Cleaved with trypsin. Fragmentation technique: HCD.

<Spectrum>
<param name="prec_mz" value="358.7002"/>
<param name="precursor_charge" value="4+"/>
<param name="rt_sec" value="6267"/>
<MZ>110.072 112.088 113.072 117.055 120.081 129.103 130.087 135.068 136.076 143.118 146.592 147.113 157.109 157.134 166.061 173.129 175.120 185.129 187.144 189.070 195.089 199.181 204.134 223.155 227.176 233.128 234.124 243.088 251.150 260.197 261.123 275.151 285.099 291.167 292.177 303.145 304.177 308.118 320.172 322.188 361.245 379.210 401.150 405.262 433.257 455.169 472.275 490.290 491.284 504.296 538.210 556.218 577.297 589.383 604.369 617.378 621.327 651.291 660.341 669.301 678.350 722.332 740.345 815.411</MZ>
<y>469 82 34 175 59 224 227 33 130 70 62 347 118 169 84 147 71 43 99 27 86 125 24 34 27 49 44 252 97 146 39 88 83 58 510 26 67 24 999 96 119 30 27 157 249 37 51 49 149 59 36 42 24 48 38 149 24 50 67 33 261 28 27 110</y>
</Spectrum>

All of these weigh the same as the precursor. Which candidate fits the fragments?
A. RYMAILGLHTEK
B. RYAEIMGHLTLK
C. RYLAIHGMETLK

C fits best. Tally of matched b and y ions: 3 for A, 4 for B and 11 for C.

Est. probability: 99%
What each peak is:
mz,ion
110.07,imm(H)
112.09,imm(R-NH3)
129.10,y1-H2O+
130.09,y1-NH3+
136.08,imm(Y)
147.11,y1+
157.13,internal-LA-CO
185.13,internal-LA
189.07,internal-GM
195.09,internal-HG
223.16,internal-IH-CO
251.15,internal-IH
260.20,y2+
292.18,a2+
303.15,b2-NH3+
320.17,b2+
322.19,internal-AIH
361.25,y3+
379.21,internal-AIHG
405.26,a3+
433.26,b3+
455.17,internal-HGME
472.28,y4-H2O+
490.29,y4+
504.30,b4+
589.38,a5+
617.38,b5+
621.33,y5+
660.34,y6-H2O+
678.35,y6+
815.41,y7+